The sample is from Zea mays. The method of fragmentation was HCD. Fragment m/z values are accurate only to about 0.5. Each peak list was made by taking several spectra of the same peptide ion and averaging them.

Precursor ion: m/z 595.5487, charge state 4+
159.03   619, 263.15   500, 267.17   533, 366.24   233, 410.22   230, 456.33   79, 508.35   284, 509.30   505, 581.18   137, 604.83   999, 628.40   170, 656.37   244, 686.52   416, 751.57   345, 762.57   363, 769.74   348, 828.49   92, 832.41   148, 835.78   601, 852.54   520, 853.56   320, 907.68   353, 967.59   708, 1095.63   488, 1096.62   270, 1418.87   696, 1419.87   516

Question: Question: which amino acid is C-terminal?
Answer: Lysine (K).

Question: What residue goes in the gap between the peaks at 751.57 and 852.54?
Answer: The spacing of 100.97 matches threonine (T), whose residue mass is 101.05.

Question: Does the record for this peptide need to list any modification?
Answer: The answer is no.

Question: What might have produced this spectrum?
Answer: TGFFDAANHPLLQDTSRPTYK
Est. probability: 99%

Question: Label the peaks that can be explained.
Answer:
508.35	y4
751.57	y6
852.54	y7
967.59	y8
1095.63	y9
1418.87	y12
835.78	y14^2+
581.18	y15^3+
159.03	b2
604.83	y10^2+ or y16^3+
853.56	y7 isotope
1096.62	y9 isotope
1419.87	y12 isotope

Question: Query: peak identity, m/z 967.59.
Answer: m/z 967.59 represents y8, namely the last 8 residues (DTSRPTYK), charge 1+.

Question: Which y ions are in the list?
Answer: y4, y6, y7, y8, y9, y12, y14 and y15.